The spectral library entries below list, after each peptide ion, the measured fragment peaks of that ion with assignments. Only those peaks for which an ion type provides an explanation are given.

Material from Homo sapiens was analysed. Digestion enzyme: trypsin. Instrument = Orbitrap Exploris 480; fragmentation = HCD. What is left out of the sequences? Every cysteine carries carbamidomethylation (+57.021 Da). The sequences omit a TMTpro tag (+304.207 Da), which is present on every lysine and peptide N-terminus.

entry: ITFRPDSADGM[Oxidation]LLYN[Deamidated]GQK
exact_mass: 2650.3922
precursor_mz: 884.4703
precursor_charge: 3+
data:
- [136.075, 243, "immonium Y"]
- [305.214, 293, "whole tag"]
- [418.298, 167, "b1"]
- [451.319, 1000, "y1"]
- [517.800, 430, "b6^2"]
- [636.399, 731, "y3"]
- [654.348, 509, "b9^2"]
- [751.426, 516, "y4"]
- [756.378, 192, "b11^2"]
- [812.917, 203, "b12^2"]
- [863.136, 297, "precursor-CH4SO^3"]
- [863.471, 578, "precursor-CH4SO^3 iso1"]
- [914.488, 294, "y5"]
- [1307.691, 181, "b9"]
How sure: 99%

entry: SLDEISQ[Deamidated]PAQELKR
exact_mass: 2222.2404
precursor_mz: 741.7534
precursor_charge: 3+
data:
- [175.119, 637, "y1"]
- [305.214, 343, "whole tag"]
- [392.246, 358, "b1"]
- [505.330, 154, "b2"]
- [573.350, 769, "y7^2"]
- [620.356, 666, "b3"]
- [749.398, 803, "b4"]
- [802.451, 249, "y11^2"]
- [802.951, 318, "y11^2 iso1"]
- [862.480, 269, "b5"]
- [931.500, 160, "b6-H2O"]
- [949.512, 183, "b6"]
- [1060.542, 232, "b7-H2O"]
- [1078.556, 497, "b7"]
- [1128.671, 160, "y7-NH3"]
- [1145.695, 1000, "y7"]
- [1274.738, 185, "y8"]
- [1361.769, 684, "y9"]
- [1474.855, 181, "y10"]
How sure: 99%

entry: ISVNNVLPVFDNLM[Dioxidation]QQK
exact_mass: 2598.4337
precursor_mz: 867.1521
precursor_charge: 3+
data:
- [120.081, 1000, "immonium F"]
- [169.133, 318, "int(PV-CO)"]
- [197.128, 298, "int(PV)"]
- [305.214, 395, "whole tag"]
- [418.298, 310, "b1"]
- [451.319, 902, "y1"]
- [459.222, 149, "int(PVFD)"]
- [505.330, 260, "b2"]
- [579.378, 235, "y2"]
- [604.397, 335, "b3"]
- [707.436, 173, "y3"]
- [718.440, 466, "b4"]
- [832.483, 935, "b5"]
- [870.464, 355, "y4"]
- [903.557, 134, "a6"]
- [931.552, 607, "b6"]
- [1044.635, 497, "b7"]
- [1555.807, 161, "y10"]
How sure: 90%

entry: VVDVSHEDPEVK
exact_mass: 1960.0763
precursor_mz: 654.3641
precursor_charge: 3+
data:
- [110.071, 1000, "immonium H"]
- [225.098, 57, "int(SH)"]
- [227.103, 81, "int(PE)"]
- [267.108, 58, "int(HE)"]
- [305.214, 192, "whole tag"]
- [364.124, 61, "int(HED-H2O)"]
- [382.135, 161, "int(HED)"]
- [404.282, 152, "b1"]
- [451.319, 384, "y1"]
- [462.267, 68, "b6-H2O^2"]
- [469.167, 81, "int(SHED)"]
- [471.271, 88, "b6^2"]
- [503.350, 85, "b2"]
- [535.792, 129, "b7^2"]
- [550.387, 243, "y2"]
- [593.306, 392, "b8^2"]
- [618.377, 491, "b3"]
- [679.429, 83, "y3"]
- [717.445, 256, "b4"]
- [776.482, 797, "y4"]
- [786.466, 234, "b5-H2O"]
- [804.476, 584, "b5"]
- [891.508, 136, "y5"]
- [1020.547, 90, "y6"]
- [1185.601, 80, "b8"]
How sure: 99%